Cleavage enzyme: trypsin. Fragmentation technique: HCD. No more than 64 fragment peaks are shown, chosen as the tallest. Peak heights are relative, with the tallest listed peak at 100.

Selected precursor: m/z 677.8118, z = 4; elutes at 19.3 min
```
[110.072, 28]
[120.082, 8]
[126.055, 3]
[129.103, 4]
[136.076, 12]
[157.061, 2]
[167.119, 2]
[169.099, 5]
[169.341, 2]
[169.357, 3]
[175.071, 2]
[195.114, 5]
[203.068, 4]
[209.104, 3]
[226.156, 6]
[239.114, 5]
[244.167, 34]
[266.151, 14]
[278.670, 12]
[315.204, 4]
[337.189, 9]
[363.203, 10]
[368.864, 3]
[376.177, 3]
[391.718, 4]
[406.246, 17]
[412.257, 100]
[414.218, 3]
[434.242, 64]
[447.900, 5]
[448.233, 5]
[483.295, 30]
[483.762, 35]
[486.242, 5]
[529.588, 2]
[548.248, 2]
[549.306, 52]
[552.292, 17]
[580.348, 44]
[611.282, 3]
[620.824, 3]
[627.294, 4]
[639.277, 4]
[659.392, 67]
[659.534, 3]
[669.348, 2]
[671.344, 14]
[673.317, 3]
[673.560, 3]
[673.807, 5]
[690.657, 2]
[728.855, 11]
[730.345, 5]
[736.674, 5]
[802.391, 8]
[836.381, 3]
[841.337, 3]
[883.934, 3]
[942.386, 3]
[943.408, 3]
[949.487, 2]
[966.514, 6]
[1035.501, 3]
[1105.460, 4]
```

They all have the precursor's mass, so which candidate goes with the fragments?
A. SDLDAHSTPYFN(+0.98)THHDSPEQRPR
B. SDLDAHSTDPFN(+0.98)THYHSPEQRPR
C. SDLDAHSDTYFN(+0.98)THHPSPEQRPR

The answer is SDLDAHSDTYFN(+0.98)THHPSPEQRPR, option C.

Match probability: 0.98
Marked peaks: {"Imm-H": 110.072, "Imm-F": 120.082, "Imm-Y": 136.076, "a2": 175.071, "b2": 203.068, "y4 2+": 278.670, "int. THH": 376.177, "y6 2+": 391.718, "y10 3+": 414.218, "y11 3+": 447.900, "y11 3+ iso1": 448.233, "y8 2+": 483.762, "y12 3+": 486.242, "y9 2+": 552.292, "a6": 611.282, "y10 2+": 620.824, "y21 4+": 627.294, "b6": 639.277, "y11 2+": 671.344, "p-H2O 4+": 673.317, "p-NH3 4+": 673.560, "p-NH3 4+ iso1": 673.807, "y17 3+": 690.657, "y12 2+": 728.855, "y13 2+": 802.391, "b8": 841.337, "y14 2+": 883.934, "b9": 942.386, "y8-NH3": 949.487, "y8": 966.514, "b10": 1105.460}